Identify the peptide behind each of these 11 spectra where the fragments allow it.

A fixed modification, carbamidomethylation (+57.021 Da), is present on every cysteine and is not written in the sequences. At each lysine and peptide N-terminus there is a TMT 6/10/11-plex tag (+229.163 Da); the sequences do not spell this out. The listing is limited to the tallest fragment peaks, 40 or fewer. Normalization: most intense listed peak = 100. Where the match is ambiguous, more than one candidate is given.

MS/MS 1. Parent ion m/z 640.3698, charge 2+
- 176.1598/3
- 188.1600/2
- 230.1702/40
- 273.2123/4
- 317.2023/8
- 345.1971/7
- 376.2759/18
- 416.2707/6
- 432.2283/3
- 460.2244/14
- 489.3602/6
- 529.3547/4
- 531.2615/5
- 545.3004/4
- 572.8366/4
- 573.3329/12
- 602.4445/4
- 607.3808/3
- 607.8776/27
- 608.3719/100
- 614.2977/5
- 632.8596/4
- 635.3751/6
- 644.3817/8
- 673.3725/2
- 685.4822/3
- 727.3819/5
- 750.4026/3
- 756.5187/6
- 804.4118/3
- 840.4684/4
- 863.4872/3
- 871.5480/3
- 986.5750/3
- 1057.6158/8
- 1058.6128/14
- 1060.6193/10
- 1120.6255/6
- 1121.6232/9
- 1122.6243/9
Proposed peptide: DDAM[Oxidation]LLK
Estimated confidence: 0.99
Precursor error: -0.7 ppm; Share of listed intensity explained: 60%; Backbone bonds with an ion: 6 of 6
Assigned peaks: tag ion 230.1702 | a1 317.2023 | b1 345.1971 | y1 376.2759 | a2 432.2283 | b2 460.2244 | y2 489.3602 | b3 531.2615 | y3 602.4445 | parent-CH4SO²⁺ 608.3719 | b4-CH4SO 614.2977 | y4-CH4SO 685.4822 | b5-CH4SO 727.3819 | y5-CH4SO 756.5187 | b6-CH4SO 840.4684 | y6-CH4SO 871.5480

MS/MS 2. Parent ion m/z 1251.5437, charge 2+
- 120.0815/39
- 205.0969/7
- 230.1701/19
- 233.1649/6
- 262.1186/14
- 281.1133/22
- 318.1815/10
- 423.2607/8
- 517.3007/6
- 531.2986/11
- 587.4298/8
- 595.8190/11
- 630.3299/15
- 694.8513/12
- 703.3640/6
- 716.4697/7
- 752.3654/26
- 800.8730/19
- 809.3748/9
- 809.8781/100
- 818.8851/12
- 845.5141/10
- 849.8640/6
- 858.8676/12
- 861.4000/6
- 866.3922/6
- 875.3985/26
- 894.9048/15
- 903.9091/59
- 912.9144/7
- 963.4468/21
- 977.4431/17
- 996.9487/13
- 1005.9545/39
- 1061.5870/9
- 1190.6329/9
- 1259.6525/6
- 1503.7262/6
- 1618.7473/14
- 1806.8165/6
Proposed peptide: KEESEES[Phospho]EDDMGFGLFD
Estimated confidence: 0.85
Other candidates: KEESEES[Phospho]DEDMGFGLFD (0.05)
More than one sequence is compatible with the scan.
Precursor error: +5.2 ppm; Share of listed intensity explained: 74%; Backbone bonds with an ion: 7 of 16
Assigned peaks for the first candidate: imm(F) 120.0815 | internal GF 205.0969 | tag ion 230.1701 | internal GFG 262.1186 | y2 281.1133 | internal FGL 318.1815 | b1 587.4298 | b8-H3PO4²⁺ 694.8513 | b2 716.4697 | b9-H3PO4²⁺ 752.3654 | b10-H3PO4²⁺ 809.8781 | b3 845.5141 | b10-H2O²⁺ 849.8640 | b10²⁺ 858.8676 | b11-H3PO4²⁺ 875.3985 | b12-H3PO4²⁺ 903.9091 | b13-H3PO4²⁺ 977.4431 | b14-H3PO4²⁺ 1005.9545 | b5 1061.5870 | b6 1190.6329 | b7-H3PO4 1259.6525 | b9-H3PO4 1503.7262 | b10-H3PO4 1618.7473 | b12-H3PO4 1806.8165

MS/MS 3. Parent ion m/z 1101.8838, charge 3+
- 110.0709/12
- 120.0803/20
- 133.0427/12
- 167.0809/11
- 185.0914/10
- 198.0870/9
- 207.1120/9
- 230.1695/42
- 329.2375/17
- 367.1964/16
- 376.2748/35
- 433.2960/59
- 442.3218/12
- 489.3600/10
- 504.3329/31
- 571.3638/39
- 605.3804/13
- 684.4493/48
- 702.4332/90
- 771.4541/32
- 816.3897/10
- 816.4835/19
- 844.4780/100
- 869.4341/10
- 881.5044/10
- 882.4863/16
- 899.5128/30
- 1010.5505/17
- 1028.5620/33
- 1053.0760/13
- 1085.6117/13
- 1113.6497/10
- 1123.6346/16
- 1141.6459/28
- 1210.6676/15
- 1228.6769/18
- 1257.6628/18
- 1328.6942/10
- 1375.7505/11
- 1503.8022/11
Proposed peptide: VLELCPSISFQSTGEAGDSVQS[Phospho]PTAGK
Estimated confidence: 0.99
Precursor error: +4.5 ppm; Share of listed intensity explained: 89%; Backbone bonds with an ion: 16 of 26; Protein match: Splicing factor, arginine/serine-rich 14 (Predicted) (Sugp2, A6KA71); Location: 817-843
Assigned peaks: imm(F) 120.0803 | imm(C(cam)) 133.0427 | internal PS-H2O 167.0809 | internal PS 185.0914 | tag ion 230.1695 | b1 329.2375 | y1 376.2748 | y2 433.2960 | b2 442.3218 | y3 504.3329 | b3 571.3638 | y4 605.3804 | b4 684.4493 | y5 702.4332 | y6-H3PO4 771.4541 | a5 816.4835 | b5 844.4780 | y6 869.4341 | y7-H3PO4 899.5128 | b7-H2O 1010.5505 | b7 1028.5620 | y9-H3PO4 1085.6117 | a8 1113.6497 | b8-H2O 1123.6346 | b8 1141.6459 | b9-H2O 1210.6676 | b9 1228.6769 | y11-H3PO4 1257.6628 | y12-H3PO4 1328.6942 | b10 1375.7505 | b11 1503.8022

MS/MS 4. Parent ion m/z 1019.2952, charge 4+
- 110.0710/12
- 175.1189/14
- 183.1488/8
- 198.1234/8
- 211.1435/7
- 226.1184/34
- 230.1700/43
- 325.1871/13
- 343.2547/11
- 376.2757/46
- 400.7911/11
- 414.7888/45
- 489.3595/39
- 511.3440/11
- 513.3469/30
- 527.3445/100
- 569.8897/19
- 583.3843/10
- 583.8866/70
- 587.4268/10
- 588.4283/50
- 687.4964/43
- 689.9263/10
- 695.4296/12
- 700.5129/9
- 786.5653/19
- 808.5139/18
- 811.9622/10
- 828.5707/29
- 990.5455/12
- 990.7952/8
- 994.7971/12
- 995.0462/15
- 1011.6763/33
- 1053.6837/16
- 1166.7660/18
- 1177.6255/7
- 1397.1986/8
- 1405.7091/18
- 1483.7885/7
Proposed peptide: KIQPQLPDEDGNES[Phospho]DKEDEQPQVVVLK
Estimated confidence: 0.99
Precursor error: +3.3 ppm; Share of listed intensity explained: 79%; Backbone bonds with an ion: 13 of 26
Assigned peaks: internal LP-CO 183.1488 | internal QP-CO 198.1234 | internal LP 211.1435 | internal QP 226.1184 | tag ion 230.1700 | internal PQV 325.1871 | y1 376.2757 | b3²⁺ 414.7888 | y2 489.3595 | b5²⁺ 527.3445 | b6²⁺ 583.8866 | b1 587.4268 | y3 588.4283 | y4 687.4964 | b8²⁺ 689.9263 | b2 700.5129 | y5 786.5653 | b10²⁺ 811.9622 | b3 828.5707 | parent-H3PO4⁴⁺ 994.7971 | parent-H3PO4⁴⁺ 13C 995.0462 | y7 1011.6763 | b5 1053.6837 | b6 1166.7660 | y17-H3PO4²⁺ 1177.6255 | y21-H3PO4²⁺ 1405.7091

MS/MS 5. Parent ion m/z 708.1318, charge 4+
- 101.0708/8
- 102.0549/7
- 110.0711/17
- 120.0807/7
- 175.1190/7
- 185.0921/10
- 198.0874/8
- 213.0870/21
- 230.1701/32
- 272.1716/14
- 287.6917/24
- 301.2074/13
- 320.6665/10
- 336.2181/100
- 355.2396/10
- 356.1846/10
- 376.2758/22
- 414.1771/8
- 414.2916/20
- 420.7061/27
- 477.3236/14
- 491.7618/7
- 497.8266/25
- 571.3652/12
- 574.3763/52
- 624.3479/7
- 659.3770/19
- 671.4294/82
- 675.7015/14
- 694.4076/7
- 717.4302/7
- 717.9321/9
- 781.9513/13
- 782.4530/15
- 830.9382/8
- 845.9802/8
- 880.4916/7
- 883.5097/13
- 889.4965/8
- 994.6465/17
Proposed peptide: ALPGKS[Phospho]PPSSAEQSAPDPPTK
Estimated confidence: 0.95
Precursor error: +1.8 ppm; Share of listed intensity explained: 73%; Backbone bonds with an ion: 8 of 20; Protein match: Ladinin 1 (Lad1, G3V779); Location: 351-371
Assigned peaks: imm(Q) 101.0708 | imm(E) 102.0549 | internal PS 185.0921 | internal PD 213.0870 | tag ion 230.1701 | y3²⁺ 287.6917 | b1 301.2074 | y4²⁺ 336.2181 | y1 376.2758 | b2 414.2916 | y2 477.3236 | b6-H3PO4²⁺ 497.8266 | y3 574.3763 | y4 671.4294 | b11-H3PO4²⁺ 717.4302 | b11-H3PO4²⁺ 13C 717.9321 | b12-H3PO4²⁺ 781.9513 | b12-H3PO4²⁺ 13C 782.4530 | b12²⁺ 830.9382 | b13-H3PO4²⁺ 845.9802 | y6 883.5097 | b14-H3PO4²⁺ 889.4965 | b6-H3PO4 994.6465

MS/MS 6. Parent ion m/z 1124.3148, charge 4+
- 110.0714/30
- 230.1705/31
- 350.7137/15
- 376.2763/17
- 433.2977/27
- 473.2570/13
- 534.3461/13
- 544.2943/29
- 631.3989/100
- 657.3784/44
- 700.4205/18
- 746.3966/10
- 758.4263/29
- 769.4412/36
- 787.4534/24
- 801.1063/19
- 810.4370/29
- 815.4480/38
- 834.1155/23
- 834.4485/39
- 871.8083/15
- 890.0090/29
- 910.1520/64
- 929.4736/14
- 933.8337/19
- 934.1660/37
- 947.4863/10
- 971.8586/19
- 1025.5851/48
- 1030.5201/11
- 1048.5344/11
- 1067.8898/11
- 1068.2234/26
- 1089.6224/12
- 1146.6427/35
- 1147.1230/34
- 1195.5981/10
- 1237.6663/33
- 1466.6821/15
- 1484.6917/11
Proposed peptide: NEAITGPLPDSPKPMGIDHAIDALSSDFTCSS[Phospho]PTGK
Estimated confidence: 0.95
Precursor error: +4.4 ppm; Share of listed intensity explained: 80%; Backbone bonds with an ion: 18 of 35; Protein match: Calpastatin (Cast, P27321); Location: 250-285
Assigned peaks: imm(H) 110.0714 | tag ion 230.1705 | y5-H3PO4²⁺ 350.7137 | y1 376.2763 | y2 433.2977 | b2 473.2570 | y3 534.3461 | b3 544.2943 | y4 631.3989 | b4 657.3784 | y5-H3PO4 700.4205 | b5 758.4263 | y6-H3PO4 787.4534 | b19³⁺ 810.4370 | b6 815.4480 | b20³⁺ 834.1155 | b20³⁺ 13C 834.4485 | b21³⁺ 871.8083 | b13²⁺ 890.0090 | b22³⁺ 910.1520 | b23³⁺ 933.8337 | b23³⁺ 13C 934.1660 | y7-H3PO4 947.4863 | b8 1025.5851 | y8-H3PO4 1048.5344 | b27³⁺ 1067.8898 | b27³⁺ 13C 1068.2234 | y9-H3PO4 1195.5981 | b10 1237.6663 | y12-H3PO4 1484.6917

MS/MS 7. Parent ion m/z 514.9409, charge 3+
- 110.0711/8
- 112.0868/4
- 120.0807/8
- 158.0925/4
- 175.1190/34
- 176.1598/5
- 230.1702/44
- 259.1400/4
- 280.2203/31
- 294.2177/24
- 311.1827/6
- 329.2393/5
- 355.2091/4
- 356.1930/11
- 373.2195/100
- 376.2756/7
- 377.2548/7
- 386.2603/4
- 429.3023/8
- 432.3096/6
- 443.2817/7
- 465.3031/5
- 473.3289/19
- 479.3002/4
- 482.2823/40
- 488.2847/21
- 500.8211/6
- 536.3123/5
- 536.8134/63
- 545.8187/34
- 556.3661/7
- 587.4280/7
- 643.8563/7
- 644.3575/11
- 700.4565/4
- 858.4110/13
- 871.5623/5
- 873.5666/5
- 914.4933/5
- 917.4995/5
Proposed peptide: KPS[Phospho]GFDPTR
Estimated confidence: 0.99
Precursor error: -0.0 ppm; Share of listed intensity explained: 62%; Backbone bonds with an ion: 3 of 8; Protein match: A-kinase anchor protein SPHKAP (Sphkap, P0C6C0); Location: 1378-1386
Assigned peaks: imm(R-NH3) 112.0868 | imm(F) 120.0807 | y1-NH3 158.0925 | y1 175.1190 | tag ion 230.1702 | y2-NH3 259.1400 | b1²⁺ 294.2177 | y3-H2O 355.2091 | y3-NH3 356.1930 | y3 373.2195 | b3-H3PO4²⁺ 377.2548 | b5-H3PO4²⁺ 479.3002 | parent-H3PO4³⁺ 482.2823 | b6-H3PO4²⁺ 536.8134 | b1 587.4280 | y8-H3PO4 858.4110

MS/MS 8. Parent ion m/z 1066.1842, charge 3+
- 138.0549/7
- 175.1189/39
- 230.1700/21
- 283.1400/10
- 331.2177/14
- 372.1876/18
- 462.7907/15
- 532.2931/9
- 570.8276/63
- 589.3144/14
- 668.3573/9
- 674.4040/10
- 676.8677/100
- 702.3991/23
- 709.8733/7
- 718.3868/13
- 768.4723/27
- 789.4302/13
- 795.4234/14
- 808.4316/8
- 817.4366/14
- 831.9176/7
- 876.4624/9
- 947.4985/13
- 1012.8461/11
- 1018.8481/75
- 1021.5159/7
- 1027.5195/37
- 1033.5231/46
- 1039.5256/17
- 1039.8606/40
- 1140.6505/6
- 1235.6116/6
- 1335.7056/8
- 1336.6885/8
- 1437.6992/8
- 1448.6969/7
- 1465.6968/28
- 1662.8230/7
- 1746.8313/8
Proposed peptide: TNSGISSASGGSTEPTT[Phospho]PDSERPAQALLR
Estimated confidence: 0.98
Precursor error: +1.9 ppm; Share of listed intensity explained: 67%; Backbone bonds with an ion: 14 of 28
Assigned peaks: y1 175.1189 | tag ion 230.1700 | b1 331.2177 | internal NSGI 372.1876 | y8²⁺ 462.7907 | b3 532.2931 | y10²⁺ 570.8276 | b4 589.3144 | y12-NH3²⁺ 668.3573 | a5 674.4040 | y12²⁺ 676.8677 | b5 702.3991 | y13-H3PO4²⁺ 718.3868 | y7 768.4723 | b6 789.4302 | y15-H3PO4²⁺ 817.4366 | b7 876.4624 | b8 947.4985 | parent-H3PO4³⁺ 1033.5231 | y10 1140.6505 | b12 1235.6116 | y12-NH3 1335.7056 | a14 1437.6992 | b14 1465.6968 | b17-H3PO4 1746.8313

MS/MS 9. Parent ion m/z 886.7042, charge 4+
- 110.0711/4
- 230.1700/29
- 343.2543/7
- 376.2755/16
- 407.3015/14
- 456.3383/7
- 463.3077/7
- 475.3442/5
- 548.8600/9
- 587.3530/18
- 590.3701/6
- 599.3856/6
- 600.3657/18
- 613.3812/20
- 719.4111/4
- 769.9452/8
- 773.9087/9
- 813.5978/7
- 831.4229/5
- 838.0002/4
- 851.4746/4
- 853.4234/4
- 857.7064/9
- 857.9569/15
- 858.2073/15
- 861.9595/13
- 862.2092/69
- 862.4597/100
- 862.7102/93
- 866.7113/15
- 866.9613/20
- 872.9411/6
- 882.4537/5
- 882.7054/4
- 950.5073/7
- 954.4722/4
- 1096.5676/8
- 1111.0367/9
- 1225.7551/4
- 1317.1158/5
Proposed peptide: LLKPGEEPSEYT[Phospho]DEEDTKDHSK
Estimated confidence: 0.99
Precursor error: +1.0 ppm; Share of listed intensity explained: 80%; Backbone bonds with an ion: 13 of 21; Protein match: Membrane-associated progesterone receptor component 2 (Pgrmc2, Q5XIU9); Location: 194-215
Assigned peaks: imm(H) 110.0711 | tag ion 230.1700 | b1 343.2543 | y1 376.2755 | b3²⁺ 407.3015 | b2 456.3383 | y2 463.3077 | b6²⁺ 548.8600 | y6²⁺ 587.3530 | y3 600.3657 | b7²⁺ 613.3812 | b10²⁺ 769.9452 | y9²⁺ 773.9087 | b3 813.5978 | y10²⁺ 831.4229 | b11²⁺ 851.4746 | parent-H3PO4⁴⁺ 862.2092 | parent-H3PO4⁴⁺ 13C 862.4597 | parent-H3PO4⁴⁺ 13C2 862.7102 | y11-H3PO4²⁺ 872.9411 | parent-NH3⁴⁺ 882.4537 | parent-NH3⁴⁺ 13C 882.7054 | b13-H3PO4²⁺ 950.5073 | y12-H3PO4²⁺ 954.4722 | y15-H3PO4²⁺ 1111.0367 | b7 1225.7551 | y19-H3PO4²⁺ 1317.1158

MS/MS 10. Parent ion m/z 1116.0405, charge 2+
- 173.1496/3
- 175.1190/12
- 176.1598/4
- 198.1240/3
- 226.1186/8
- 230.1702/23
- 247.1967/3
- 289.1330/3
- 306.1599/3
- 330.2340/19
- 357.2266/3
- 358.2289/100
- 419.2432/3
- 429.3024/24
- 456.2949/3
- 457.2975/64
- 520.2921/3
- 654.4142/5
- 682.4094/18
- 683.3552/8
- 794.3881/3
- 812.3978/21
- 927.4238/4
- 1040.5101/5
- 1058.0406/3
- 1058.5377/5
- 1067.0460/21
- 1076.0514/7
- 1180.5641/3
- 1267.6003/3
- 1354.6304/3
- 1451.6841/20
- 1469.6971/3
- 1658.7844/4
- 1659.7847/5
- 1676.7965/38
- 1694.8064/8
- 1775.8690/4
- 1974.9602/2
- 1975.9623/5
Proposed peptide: QVPQPSSAS[Phospho]LDEYTLMR
Estimated confidence: 0.70
Other candidates: QVPQPSS[Phospho]ASLDEYTLMR (0.25); QVPQPS[Phospho]SASLDEYTLMR (0.05)
Same sequence; the site is what is uncertain.
Assigned peaks for the first candidate: y1 175.1190 | internal PQ-CO 198.1240 | internal PQ 226.1186 | tag ion 230.1702 | y2-NH3 289.1330 | y2 306.1599 | a1 330.2340 | b1 358.2289 | y3 419.2432 | a2 429.3024 | b2 457.2975 | y4 520.2921 | a4 654.4142 | b4 682.4094 | y5 683.3552 | y6-H2O 794.3881 | y6 812.3978 | y7 927.4238 | y8 1040.5101 | parent-H3PO4²⁺ 1067.0460 | y10-H3PO4 1180.5641 | y11-H3PO4 1267.6003 | y12-H3PO4 1354.6304 | y13-H3PO4 1451.6841 | y15-H3PO4 1676.7965 | y16-H3PO4 1775.8690

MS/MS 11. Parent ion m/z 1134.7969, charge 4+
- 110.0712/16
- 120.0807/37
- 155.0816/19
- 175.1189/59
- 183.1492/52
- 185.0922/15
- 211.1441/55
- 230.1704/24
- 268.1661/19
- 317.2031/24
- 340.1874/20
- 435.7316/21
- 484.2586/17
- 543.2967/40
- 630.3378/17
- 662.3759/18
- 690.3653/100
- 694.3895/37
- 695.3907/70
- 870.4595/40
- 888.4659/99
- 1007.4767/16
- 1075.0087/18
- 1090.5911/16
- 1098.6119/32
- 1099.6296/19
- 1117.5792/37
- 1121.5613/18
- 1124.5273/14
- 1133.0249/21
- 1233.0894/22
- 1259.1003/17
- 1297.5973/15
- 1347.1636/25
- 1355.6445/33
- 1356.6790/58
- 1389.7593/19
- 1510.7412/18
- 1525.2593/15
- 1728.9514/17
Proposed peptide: SPEFPTPLFSGPLEPVASDSVLSEGSPLTEPEESS[Phospho]PSRDR
Estimated confidence: 0.25
Other candidates: SPEFPTPLFSGPLEPVASDSVLSEGS[Phospho]PLTEPEESSPSRDR (0.15); SPEFPTPLFSGPLEPVASDSVLSEGSPLTEPEES[Phospho]SPSRDR (0.05); something unlisted (0.55)
Same sequence; the site is what is uncertain.
Assigned peaks for the first candidate: imm(F) 120.0807 | internal GP 155.0816 | y1 175.1189 | internal PL-CO 183.1492 | internal SP 185.0922 | internal PL 211.1441 | tag ion 230.1704 | internal GPL 268.1661 | b1 317.2031 | internal PLE 340.1874 | b3 543.2967 | y5 630.3378 | b4 690.3653 | b6-H2O 870.4595 | b6 888.4659 | b8 1098.6119 | y26-H3PO4²⁺ 1355.6445

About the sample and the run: The sample comes from Rattus norvegicus. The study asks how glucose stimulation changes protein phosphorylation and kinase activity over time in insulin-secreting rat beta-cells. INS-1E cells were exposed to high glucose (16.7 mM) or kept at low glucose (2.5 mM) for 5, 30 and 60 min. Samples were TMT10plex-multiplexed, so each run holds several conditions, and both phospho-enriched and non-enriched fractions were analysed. Digestion of the proteins employed trypsin. Spectrometer: LTQ Orbitrap Elite.